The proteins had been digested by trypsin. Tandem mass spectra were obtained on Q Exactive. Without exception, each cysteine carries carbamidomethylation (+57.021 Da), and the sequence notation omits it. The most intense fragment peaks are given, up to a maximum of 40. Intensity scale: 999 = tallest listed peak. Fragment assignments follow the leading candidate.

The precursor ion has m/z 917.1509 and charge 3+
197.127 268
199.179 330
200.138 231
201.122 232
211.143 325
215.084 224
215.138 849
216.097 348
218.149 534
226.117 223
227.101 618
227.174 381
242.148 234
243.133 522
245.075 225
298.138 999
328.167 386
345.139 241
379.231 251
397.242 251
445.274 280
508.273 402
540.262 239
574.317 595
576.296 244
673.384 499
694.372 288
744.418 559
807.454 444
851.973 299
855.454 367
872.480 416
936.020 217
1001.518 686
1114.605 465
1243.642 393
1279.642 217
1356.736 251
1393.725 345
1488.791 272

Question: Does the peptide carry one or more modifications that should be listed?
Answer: No, nothing to report.

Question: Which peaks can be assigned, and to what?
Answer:
298.138 int. PEA
215.138 a2
1001.518 y9
227.101 int. PE
574.317 y5
744.418 y7
218.149 y2
243.133 b2
673.384 y6
1114.605 y10
872.480 y8
508.273 int. PEAPI
1243.642 y11
855.454 y8-NH3
216.097 int. SQ
1393.725 b13
211.143 int. LP
445.274 y4
1488.791 b14-H2O
397.242 int. PISV
1356.736 y12
345.139 int. SQE
540.262 b5
201.122 y2-NH3
200.138 y2-H2O

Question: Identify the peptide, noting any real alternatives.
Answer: ELPEAPISVISQELELEQAVENIAK
ID confidence: 0.99

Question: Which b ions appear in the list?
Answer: b2, b5 and b13.